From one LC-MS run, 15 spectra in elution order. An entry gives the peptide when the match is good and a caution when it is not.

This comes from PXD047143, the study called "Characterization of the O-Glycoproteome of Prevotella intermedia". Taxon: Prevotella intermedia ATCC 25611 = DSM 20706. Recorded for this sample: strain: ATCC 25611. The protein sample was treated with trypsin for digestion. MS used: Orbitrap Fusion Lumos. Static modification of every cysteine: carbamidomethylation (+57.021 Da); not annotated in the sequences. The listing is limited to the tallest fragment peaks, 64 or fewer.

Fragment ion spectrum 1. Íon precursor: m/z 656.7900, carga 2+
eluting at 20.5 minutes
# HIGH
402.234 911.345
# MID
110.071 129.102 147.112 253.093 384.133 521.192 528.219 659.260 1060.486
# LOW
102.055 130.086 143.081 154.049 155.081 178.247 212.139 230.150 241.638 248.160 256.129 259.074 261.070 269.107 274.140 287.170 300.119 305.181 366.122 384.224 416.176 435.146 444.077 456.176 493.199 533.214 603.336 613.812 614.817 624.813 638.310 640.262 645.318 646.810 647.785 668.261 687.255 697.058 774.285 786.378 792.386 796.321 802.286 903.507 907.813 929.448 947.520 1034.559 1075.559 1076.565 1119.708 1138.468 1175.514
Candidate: HDMHFQDPGTK [high, 99%]
Calculated mass: 1311.5666 Da
Precursor error: -0.9 ppm
Neutral mass: 1311.565 Da
Cleavage: one end was not made by the enzyme
Fragment matches: 147.112 is y(1); 248.160 is y(2); 305.181 is y(3); 402.234 is y(4); 645.318 is y(6); 792.386 is y(7); 929.448 is y(8); 1060.486 is y(9); 1175.514 is y(10); 253.093 is b(2); 384.133 is b(3); 521.192 is b(4); 668.261 is b(5); 796.321 is b(6); 911.345 is b(7); 456.176 is b(7) 2+; 533.214 is b(9) 2+; 129.102 is y(1)-H2O; 130.086 is y(1)-NH3; 230.150 is y(2)-H2O; 287.170 is y(3)-H2O; 384.224 is y(4)-H2O; 366.122 is b(3)-H2O; 493.199 is a(4); 640.262 is a(5); 647.785 is p-H2O 2+; 155.081 is internal PG; 256.129 is internal PGT; 269.107 is internal MH; 416.176 is internal MHF; 528.219 is internal HFQD; 110.071 is H immonium

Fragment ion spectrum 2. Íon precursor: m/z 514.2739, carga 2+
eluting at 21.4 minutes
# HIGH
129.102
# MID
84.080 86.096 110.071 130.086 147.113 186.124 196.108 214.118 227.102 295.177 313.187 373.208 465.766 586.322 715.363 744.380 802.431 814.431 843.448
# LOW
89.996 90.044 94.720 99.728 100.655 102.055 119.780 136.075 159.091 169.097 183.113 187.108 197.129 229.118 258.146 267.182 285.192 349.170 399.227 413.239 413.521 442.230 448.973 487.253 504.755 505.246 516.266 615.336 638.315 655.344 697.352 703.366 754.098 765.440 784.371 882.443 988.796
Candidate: (+27.99)-GKVEVNPEK [fairly high, 85%]
Calculated mass: 1026.5346 Da
Precursor error: -1.3 ppm
Neutral mass: 1026.533 Da
Fragment matches: 147.113 is y(1); 373.208 is y(3); 487.253 is y(4); 586.322 is y(5); 715.363 is y(6); 814.431 is y(7); 214.118 is b(2); 313.187 is b(3); 442.230 is b(4); 655.344 is b(6); 129.102 is y(1)-H2O; 130.086 is y(1)-NH3; 258.146 is y(2)-H2O; 697.352 is y(6)-H2O; 196.108 is b(2)-H2O; 295.177 is b(3)-H2O; 638.315 is b(6)-NH3; 186.124 is a(2); 285.192 is a(3); 227.102 is internal PE; 229.118 is internal VE; 84.080 is K-NH3 immonium; 102.055 is E immonium

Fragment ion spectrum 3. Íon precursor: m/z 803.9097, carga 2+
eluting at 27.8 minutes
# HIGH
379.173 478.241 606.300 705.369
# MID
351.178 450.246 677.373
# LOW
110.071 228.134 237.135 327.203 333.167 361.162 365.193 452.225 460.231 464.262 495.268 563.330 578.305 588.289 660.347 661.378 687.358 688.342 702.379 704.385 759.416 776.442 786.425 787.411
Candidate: IDM(+31.99)ASNKIEVEVAR [low, 40%]
Neutral mass: 1605.805 Da
Fragment matches: 702.379 is y(6)

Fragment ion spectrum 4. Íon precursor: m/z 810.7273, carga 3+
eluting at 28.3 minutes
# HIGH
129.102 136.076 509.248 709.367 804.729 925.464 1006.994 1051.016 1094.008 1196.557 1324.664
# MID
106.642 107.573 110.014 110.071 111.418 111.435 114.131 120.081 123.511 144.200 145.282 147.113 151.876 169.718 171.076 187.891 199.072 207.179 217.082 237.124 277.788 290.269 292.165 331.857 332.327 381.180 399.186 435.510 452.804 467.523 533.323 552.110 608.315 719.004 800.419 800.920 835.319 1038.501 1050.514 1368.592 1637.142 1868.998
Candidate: ESLSYSYKFKGTNNTTVYGNR with an M+1 precursor [high, 99%]
Calculated mass: 2428.1659 Da
Neutral mass: 2429.160 Da (M+1 peak)
Fragment matches: 509.248 is y(4); 608.315 is y(5); 709.367 is y(6); 1038.501 is y(9); 1196.557 is y(11); 1324.664 is y(12); 800.419 is y(14) 2+; 925.464 is y(16) 2+; 1006.994 is y(17) 2+; 1050.514 is y(18) 2+; 217.082 is b(2); 199.072 is b(2)-H2O; 399.186 is b(4)-H2O; 804.729 is p-NH3 3+; 292.165 is internal YK; 120.081 is F immonium; 136.076 is Y immonium; 800.920 is y(14) 2+ isotope; 1051.016 is y(18) 2+ isotope

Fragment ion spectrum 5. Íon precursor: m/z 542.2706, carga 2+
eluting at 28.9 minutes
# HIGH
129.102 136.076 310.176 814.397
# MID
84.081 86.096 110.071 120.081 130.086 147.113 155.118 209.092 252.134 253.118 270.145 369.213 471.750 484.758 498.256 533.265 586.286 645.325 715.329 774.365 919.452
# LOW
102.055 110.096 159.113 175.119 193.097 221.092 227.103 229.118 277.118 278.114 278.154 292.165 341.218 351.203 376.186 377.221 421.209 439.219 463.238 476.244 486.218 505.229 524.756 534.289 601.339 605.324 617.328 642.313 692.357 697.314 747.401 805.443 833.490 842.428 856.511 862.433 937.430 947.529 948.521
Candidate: (+26.02)-DKVEFEYK [fairly high, 85%]
Calculated mass: 1082.5284 Da
Precursor error: -1.6 ppm
Neutral mass: 1082.527 Da
Fragment matches: 147.113 is y(1); 310.176 is y(2); 439.219 is y(3); 586.286 is y(4); 715.329 is y(5); 814.397 is y(6); 471.750 is y(7) 2+; 270.145 is b(2); 369.213 is b(3); 498.256 is b(4); 645.325 is b(5); 774.365 is b(6); 937.430 is b(7); 129.102 is y(1)-H2O; 130.086 is y(1)-NH3; 292.165 is y(2)-H2O; 421.209 is y(3)-H2O; 697.314 is y(5)-H2O; 463.238 is y(7)-NH3 2+; 252.134 is b(2)-H2O; 253.118 is b(2)-NH3; 351.203 is b(3)-H2O; 341.218 is a(3); 617.328 is a(5); 533.265 is p-H2O 2+; 229.118 is internal VE; 277.118 is internal EF; 376.186 is internal VEF; 505.229 is internal VEFE; 84.081 is K-NH3 immonium; 102.055 is E immonium; 120.081 is F immonium; 136.076 is Y immonium

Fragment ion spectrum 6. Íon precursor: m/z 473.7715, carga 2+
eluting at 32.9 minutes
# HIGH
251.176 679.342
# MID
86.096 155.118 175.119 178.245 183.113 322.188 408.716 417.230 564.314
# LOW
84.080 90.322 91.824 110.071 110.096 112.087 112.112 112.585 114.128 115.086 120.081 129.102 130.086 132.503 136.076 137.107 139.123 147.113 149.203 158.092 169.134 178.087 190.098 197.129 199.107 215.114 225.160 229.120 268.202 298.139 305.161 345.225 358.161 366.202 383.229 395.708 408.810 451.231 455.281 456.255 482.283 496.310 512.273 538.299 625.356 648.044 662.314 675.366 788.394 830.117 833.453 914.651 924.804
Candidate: unidentified
Neutral mass: 945.528 Da

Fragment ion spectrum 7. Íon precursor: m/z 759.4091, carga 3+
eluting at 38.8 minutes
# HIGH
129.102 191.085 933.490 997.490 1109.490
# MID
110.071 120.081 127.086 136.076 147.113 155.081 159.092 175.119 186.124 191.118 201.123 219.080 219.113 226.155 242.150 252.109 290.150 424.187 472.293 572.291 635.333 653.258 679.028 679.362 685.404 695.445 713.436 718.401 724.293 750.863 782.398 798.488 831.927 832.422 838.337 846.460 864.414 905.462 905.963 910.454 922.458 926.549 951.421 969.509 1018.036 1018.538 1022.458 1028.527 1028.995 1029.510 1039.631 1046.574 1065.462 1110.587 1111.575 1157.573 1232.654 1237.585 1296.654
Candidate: GALPKFVVNIKSALNANDM(+31.99)NK [fairly high, 90%]
Calculated mass: 2275.1995 Da
Precursor error: +2.6 ppm
Neutral mass: 2275.205 Da
Fragment matches: 147.113 is y(1); 424.187 is y(3); 653.258 is y(5); 724.293 is y(6); 838.337 is y(7); 951.421 is y(8); 1022.458 is y(9); 1109.490 is y(10); 1237.585 is y(11); 782.398 is y(14) 2+; 831.927 is y(15) 2+; 905.462 is y(16) 2+; 969.509 is y(17) 2+; 1018.036 is y(18) 2+; 679.028 is y(18) 3+; 242.150 is b(3); 713.436 is b(7); 926.549 is b(9); 1039.631 is b(10); 129.102 is y(1)-H2O; 472.293 is internal PKFV; 685.404 is internal PKFVVN; 120.081 is F immonium; 679.362 is y(18) 3+ isotope; 832.422 is y(15) 2+ isotope; 905.963 is y(16) 2+ isotope; 1018.538 is y(18) 2+ isotope

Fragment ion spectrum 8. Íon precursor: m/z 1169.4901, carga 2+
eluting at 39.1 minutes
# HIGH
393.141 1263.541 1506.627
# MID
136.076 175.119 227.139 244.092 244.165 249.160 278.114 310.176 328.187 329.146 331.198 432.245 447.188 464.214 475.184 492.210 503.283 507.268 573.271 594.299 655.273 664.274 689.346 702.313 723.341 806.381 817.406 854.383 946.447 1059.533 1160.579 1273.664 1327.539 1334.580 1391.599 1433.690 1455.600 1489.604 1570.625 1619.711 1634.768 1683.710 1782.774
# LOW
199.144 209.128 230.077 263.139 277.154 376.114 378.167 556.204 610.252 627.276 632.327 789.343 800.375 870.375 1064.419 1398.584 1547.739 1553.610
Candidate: YNDVYIN(+0.98)GAPM(+15.99)NDMESGQFR [medium, 80%]; or YNDVYIN(+0.98)GAPMNDM(+15.99)ESGQFR [very low, 20%]
Neutral mass: 2336.966 Da
Fragment matches, assuming the first: 175.119 is y(1); 507.268 is y(4); 594.299 is y(5); 723.341 is y(6); 854.383 is y(7); 1327.539 is y(11); 664.274 is y(11) 2+; 1398.584 is y(12); 1455.600 is y(13); 1570.625 is y(14); 1683.710 is y(15); 278.114 is b(2); 393.141 is b(3); 492.210 is b(4); 655.273 is b(5); 1263.541 is y(11)-CH4SO; 1334.580 is y(12)-CH4SO; 1391.599 is y(13)-CH4SO; 1506.627 is y(14)-CH4SO; 1553.610 is y(14)-NH3; 1619.711 is y(15)-CH4SO; 1782.774 is y(16)-CH4SO; 376.114 is b(3)-NH3; 475.184 is b(4)-NH3; 464.214 is a(4); 627.276 is a(5); 244.092 is internal N(+0.98)GA; 329.146 is internal NDV; 378.167 is internal DVY; 136.076 is Y immonium

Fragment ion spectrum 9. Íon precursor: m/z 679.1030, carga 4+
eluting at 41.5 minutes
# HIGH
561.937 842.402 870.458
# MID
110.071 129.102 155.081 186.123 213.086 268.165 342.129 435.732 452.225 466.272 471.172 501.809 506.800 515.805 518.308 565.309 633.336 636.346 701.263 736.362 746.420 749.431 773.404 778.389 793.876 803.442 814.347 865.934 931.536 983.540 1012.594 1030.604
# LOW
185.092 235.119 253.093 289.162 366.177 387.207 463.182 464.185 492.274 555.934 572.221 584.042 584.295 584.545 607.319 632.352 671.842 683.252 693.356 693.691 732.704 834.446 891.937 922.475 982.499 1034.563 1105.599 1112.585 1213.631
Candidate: (+26.02)-AGLLHDIGKVPDEETELPHALYGGR [fairly high, 85%]
Calculated mass: 2712.3871 Da
Precursor error: -1.6 ppm
Neutral mass: 2712.383 Da
Fragment matches: 289.162 is y(3); 452.225 is y(4); 565.309 is y(5); 636.346 is y(6); 773.404 is y(7); 387.207 is y(7) 2+; 870.458 is y(8); 435.732 is y(8) 2+; 983.540 is y(9); 492.274 is y(9) 2+; 1112.585 is y(10); 1213.631 is y(11); 607.319 is y(11) 2+; 671.842 is y(12) 2+; 736.362 is y(13) 2+; 793.876 is y(14) 2+; 842.402 is y(15) 2+; 561.937 is y(15) 3+; 891.937 is y(16) 2+; 732.704 is y(20) 3+; 778.389 is y(21) 3+; 155.081 is b(2); 268.165 is b(3); 518.308 is b(5); 633.336 is b(6); 746.420 is b(7); 803.442 is b(8); 931.536 is b(9); 466.272 is b(9) 2+; 1030.604 is b(10); 515.805 is b(10) 2+; 865.934 is b(16) 2+; 922.475 is b(17) 2+; 693.356 is b(19) 3+; 1012.594 is b(10)-H2O; 506.800 is b(10)-H2O 2+; 185.092 is internal PD-CO; 186.123 is internal GK; 213.086 is internal PD; 235.119 is internal PH; 253.093 is internal HD; 342.129 is internal PDE; 366.177 is internal LHD; 471.172 is internal PDEE; 572.221 is internal PDEET; 701.263 is internal PDEETE; 110.071 is H immonium; 693.691 is b(19) 3+ isotope

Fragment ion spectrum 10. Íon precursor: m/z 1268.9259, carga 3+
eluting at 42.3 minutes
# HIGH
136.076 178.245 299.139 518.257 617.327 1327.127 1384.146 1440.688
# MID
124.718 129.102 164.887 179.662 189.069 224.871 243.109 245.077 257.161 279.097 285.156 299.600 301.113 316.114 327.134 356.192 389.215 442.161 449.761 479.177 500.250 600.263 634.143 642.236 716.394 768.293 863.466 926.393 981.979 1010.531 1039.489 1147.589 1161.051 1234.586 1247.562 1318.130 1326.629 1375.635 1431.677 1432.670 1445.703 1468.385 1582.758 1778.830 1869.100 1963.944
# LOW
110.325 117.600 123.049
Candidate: YYDEAGNLINGQFIEN(+0.98)GKSDHYQHFFVVENQK [medium, 75%]; or YYDEAGNLINGQFIENGKSDHYQ(+0.98)HFFVVENQK [very low, 10%]
Neutral mass: 3803.756 Da
Fragment matches, assuming the first: 389.215 is y(3); 518.257 is y(4); 617.327 is y(5); 716.394 is y(6); 863.466 is y(7); 1010.531 is y(8); 1147.589 is y(9); 981.979 is y(16) 2+; 1326.629 is y(22) 2+; 327.134 is b(2); 442.161 is b(3); 642.236 is b(5); 926.393 is b(8); 129.102 is y(1)-H2O; 257.161 is y(2)-H2O; 500.250 is y(4)-H2O; 1431.677 is y(24)-NH3 2+; 299.139 is a(2); 243.109 is internal NQ; 245.077 is internal DE; 279.097 is internal YD; 285.156 is internal GNL; 316.114 is internal DEA; 356.192 is internal AGNL; 479.177 is internal YDEA; 136.076 is Y immonium; 1327.127 is y(22) 2+ isotope

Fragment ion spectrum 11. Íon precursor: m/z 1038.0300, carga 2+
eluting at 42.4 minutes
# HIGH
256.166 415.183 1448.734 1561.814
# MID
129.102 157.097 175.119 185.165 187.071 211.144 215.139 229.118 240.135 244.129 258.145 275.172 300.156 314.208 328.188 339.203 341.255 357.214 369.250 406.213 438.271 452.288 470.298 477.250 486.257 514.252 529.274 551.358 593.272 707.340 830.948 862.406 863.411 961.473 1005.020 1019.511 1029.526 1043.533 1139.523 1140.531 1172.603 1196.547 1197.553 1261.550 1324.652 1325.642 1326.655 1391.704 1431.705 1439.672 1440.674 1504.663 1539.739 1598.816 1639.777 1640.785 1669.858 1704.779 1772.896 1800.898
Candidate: ADIDVLGGQFRPVTEAMQK [high, 99%]
Calculated mass: 2074.0517 Da
Precursor error: -3.0 ppm
Neutral mass: 2074.045 Da
Cleavage: one end was not made by the enzyme
Fragment matches: 275.172 is y(2); 406.213 is y(3); 477.250 is y(4); 707.340 is y(6); 1391.704 is y(12); 1448.734 is y(13); 1561.814 is y(14); 830.948 is y(15) 2+; 187.071 is b(2); 300.156 is b(3); 415.183 is b(4); 514.252 is b(5); 1172.603 is b(11); 1598.816 is b(15); 1669.858 is b(16); 1800.898 is b(17); 129.102 is y(1)-H2O; 258.145 is y(2)-NH3; 1431.705 is y(13)-NH3; 486.257 is a(5); 1772.896 is a(17); 1029.526 is p-NH3 2+; 328.188 is internal IDV

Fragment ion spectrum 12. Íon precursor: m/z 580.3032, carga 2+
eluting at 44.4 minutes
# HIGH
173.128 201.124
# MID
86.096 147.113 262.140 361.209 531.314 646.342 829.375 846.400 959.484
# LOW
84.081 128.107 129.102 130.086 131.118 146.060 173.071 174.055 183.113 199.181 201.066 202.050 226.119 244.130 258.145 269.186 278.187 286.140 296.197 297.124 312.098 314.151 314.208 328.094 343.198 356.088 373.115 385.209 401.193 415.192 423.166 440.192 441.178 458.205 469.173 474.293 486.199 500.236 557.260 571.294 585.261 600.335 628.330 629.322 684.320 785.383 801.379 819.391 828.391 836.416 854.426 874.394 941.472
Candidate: TVIGSMD(-18.01)VIDK [medium, 75%]; or TVIGS(-18.01)MDVIDK [very low, 10%]
Neutral mass: 1158.592 Da
Fragment matches, assuming the first: 147.113 is y(1); 262.140 is y(2); 474.293 is y(4); 846.400 is y(8); 959.484 is y(9); 201.124 is b(2); 314.208 is b(3); 785.383 is b(8); 129.102 is y(1)-H2O; 130.086 is y(1)-NH3; 244.130 is y(2)-H2O; 828.391 is y(8)-H2O; 829.375 is y(8)-NH3; 415.192 is y(8)-NH3 2+; 941.472 is y(9)-H2O; 183.113 is b(2)-H2O; 296.197 is b(3)-H2O; 173.128 is a(2); 258.145 is internal IGS; 373.115 is internal GSMD(-18.01); 84.081 is K-NH3 immonium; 86.096 is L/I immonium

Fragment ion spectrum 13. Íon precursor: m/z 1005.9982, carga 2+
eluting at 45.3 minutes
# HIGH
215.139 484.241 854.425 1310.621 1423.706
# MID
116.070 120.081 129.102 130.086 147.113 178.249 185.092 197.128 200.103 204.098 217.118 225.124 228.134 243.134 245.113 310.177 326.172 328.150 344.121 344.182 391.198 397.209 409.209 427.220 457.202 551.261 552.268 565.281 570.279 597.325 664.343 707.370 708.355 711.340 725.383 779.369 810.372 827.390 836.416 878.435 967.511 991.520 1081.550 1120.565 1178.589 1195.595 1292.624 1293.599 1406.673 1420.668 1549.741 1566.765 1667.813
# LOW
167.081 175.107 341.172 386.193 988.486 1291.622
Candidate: ELTTE(+14.02)IDNNIEQISSYK [fairly high, 90%]
Calculated mass: 2009.9793 Da
Precursor error: +1.3 ppm
Neutral mass: 2009.982 Da
Fragment matches: 147.113 is y(1); 310.177 is y(2); 397.209 is y(3); 484.241 is y(4); 597.325 is y(5); 725.383 is y(6); 854.425 is y(7); 967.511 is y(8); 1081.550 is y(9); 1195.595 is y(10); 1310.621 is y(11); 1423.706 is y(12); 1566.765 is y(13); 1667.813 is y(14); 243.134 is b(2); 344.182 is b(3); 129.102 is y(1)-H2O; 130.086 is y(1)-NH3; 707.370 is y(6)-H2O; 708.355 is y(6)-NH3; 836.416 is y(7)-H2O; 1293.599 is y(11)-NH3; 1406.673 is y(12)-NH3; 1549.741 is y(13)-NH3; 225.124 is b(2)-H2O; 326.172 is b(3)-H2O; 427.220 is b(4)-H2O; 570.279 is b(5)-H2O; 215.139 is a(2); 217.118 is internal TE(+14.02)-CO; 228.134 is internal NI; 245.113 is internal TE(+14.02); 344.121 is internal DNN; 457.202 is internal IDNN

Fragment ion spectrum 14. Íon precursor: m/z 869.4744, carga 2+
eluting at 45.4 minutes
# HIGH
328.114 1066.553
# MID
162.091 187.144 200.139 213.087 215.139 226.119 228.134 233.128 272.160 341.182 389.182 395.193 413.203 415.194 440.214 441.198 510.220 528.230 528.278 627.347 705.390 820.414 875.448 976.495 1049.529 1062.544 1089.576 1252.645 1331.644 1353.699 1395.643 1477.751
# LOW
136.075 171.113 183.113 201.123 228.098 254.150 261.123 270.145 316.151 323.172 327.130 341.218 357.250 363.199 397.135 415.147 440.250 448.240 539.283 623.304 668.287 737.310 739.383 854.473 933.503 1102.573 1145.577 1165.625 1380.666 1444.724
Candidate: TLGLTSVPDNIVLNN(-17.03)GK [very low, 35%]; or TLGLTSVPDNIVLN(-17.03)NGK [very low, 35%]
Neutral mass: 1736.934 Da
Fragment matches, assuming the first: 415.194 is y(4); 528.278 is y(5); 627.347 is y(6); 854.473 is y(8); 1066.553 is y(10); 1165.625 is y(11); 1252.645 is y(12); 1353.699 is y(13); 215.139 is b(2); 272.160 is b(3); 1049.529 is y(10)-NH3; 254.150 is b(3)-H2O; 187.144 is a(2); 327.130 is internal PDN; 440.214 is internal PDNI; 539.283 is internal PDNIV

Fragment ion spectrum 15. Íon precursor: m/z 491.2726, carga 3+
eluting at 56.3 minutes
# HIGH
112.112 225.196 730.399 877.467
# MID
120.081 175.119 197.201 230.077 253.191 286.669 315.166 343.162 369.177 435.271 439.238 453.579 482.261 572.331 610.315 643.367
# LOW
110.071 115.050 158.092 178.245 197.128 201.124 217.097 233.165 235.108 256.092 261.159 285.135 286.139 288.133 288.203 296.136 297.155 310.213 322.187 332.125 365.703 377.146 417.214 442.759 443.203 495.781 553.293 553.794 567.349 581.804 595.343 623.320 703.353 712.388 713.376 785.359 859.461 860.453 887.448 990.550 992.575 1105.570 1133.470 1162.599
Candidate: (+26.02)-ILGGDIFSAHFLR [fairly high, 90%]
Calculated mass: 1470.7983 Da
Precursor error: -1.6 ppm
Neutral mass: 1470.796 Da
Fragment matches: 175.119 is y(1); 288.203 is y(2); 435.271 is y(3); 572.331 is y(4); 286.669 is y(4) 2+; 643.367 is y(5); 322.187 is y(5) 2+; 730.399 is y(6); 365.703 is y(6) 2+; 877.467 is y(7); 439.238 is y(7) 2+; 990.550 is y(8); 495.781 is y(8) 2+; 1105.570 is y(9); 553.293 is y(9) 2+; 1162.599 is y(10); 581.804 is y(10) 2+; 610.315 is y(11) 2+; 253.191 is b(2); 310.213 is b(3); 482.261 is b(5); 595.343 is b(6); 158.092 is y(1)-NH3; 712.388 is y(6)-H2O; 713.376 is y(6)-NH3; 859.461 is y(7)-H2O; 112.112 is a(1); 225.196 is a(2); 567.349 is a(6); 115.050 is internal GG; 217.097 is internal FS-H2O; 230.077 is internal GGD; 233.165 is internal IF-CO; 235.108 is internal FS; 261.159 is internal IF; 285.135 is internal HF; 286.139 is internal GDI; 296.136 is internal SAH; 343.162 is internal LGGD; 443.203 is internal FSAH; 110.071 is H immonium; 120.081 is F immonium; 553.794 is y(9) 2+ isotope